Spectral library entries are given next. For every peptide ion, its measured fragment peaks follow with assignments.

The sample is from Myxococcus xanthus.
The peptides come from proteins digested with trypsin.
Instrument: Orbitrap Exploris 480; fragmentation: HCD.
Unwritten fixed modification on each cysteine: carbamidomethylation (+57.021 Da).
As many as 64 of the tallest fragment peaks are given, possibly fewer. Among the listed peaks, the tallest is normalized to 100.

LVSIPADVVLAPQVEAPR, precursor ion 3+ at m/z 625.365
255.145	3	y2-NH3
272.171	6	y2
277.155	3	?
282.181	16	b3-H2O
284.124	19	PAD internal
300.192	8	b3
306.168	3	?
318.181	7	?
324.178	35	?
325.186	6	PQV internal
328.690	3	?
334.178	4	?
341.189	2	y6-H2O++
343.209	8	y3
355.199	9	?
375.216	15	?
383.194	16	PADV internal
390.207	6	y7-NH3++
395.263	6	b4-H2O
398.233	3	?
398.719	42	y7++
413.278	2	b4
434.239	6	y8++
447.769	4	?
453.250	3	?
454.268	5	?
466.230	3	?
472.253	11	y4
481.243	5	?
482.258	14	PADVV internal
512.228	3	?
525.272	2	?
549.293	3	?
565.292	8	?
566.323	4	?
571.318	17	y5
595.346	13	PADVVL internal
616.855	4	?
656.373	36	?
664.365	11	?
666.383	8	?
678.378	4	b7-H2O
682.370	6	?
696.394	5	b7
699.379	11	y6
702.377	3	?
769.456	11	?
775.401	3	?
777.451	16	b8-H2O
778.443	5	?
795.466	5	b8
796.431	100	y7
801.421	9	?
802.427	10	?
831.938	6	?
848.484	3	?
863.458	4	?
867.468	29	y8
876.515	8	b9-H2O
878.522	4	?
932.522	17	?
980.552	26	y9
1026.525	3	?
1079.620	12	y10
Conf.: 99%

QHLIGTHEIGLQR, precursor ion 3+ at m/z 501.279
250.102	11	?
266.124	9	b2
272.160	15	?
303.178	16	y2
343.233	36	?
362.181	34	b3-NH3
363.193	8	?
371.211	19	?
371.704	19	?
379.211	10	b3
385.207	18	b7-H2O++
393.711	10	?
416.263	10	y3
426.738	41	y7++
436.227	14	?
449.730	26	b8-H2O++
450.224	26	b8-NH3++
458.592	11	y12+++
466.237	9	?
473.284	61	y4
475.271	12	b4-NH3
477.263	10	y8++
480.297	12	?
489.253	14	?
489.604	9	?
490.241	10	?
492.281	11	?
495.275	78	p-H2O+++
495.608	100	p-NH3+++
496.767	8	y9-H2O++
505.772	47	y9++
538.258	10	?
558.787	14	?
559.289	16	?
560.278	15	?
562.316	36	y10++
570.403	9	?
586.366	82	y5
590.346	10	?
604.255	24	?
605.267	34	?
606.262	15	?
614.336	17	?
615.332	23	?
618.856	46	y11++
630.334	9	?
643.354	18	?
651.349	12	?
685.364	11	?
703.343	9	?
704.337	15	?
715.409	71	y6
719.366	11	?
756.444	17	?
757.431	9	?
774.464	8	?
796.501	11	?
832.454	12	?
852.467	12	y7
914.508	19	?
1001.544	10	?
1010.539	15	y9
1011.515	9	?
1116.570	47	?
Conf.: 99%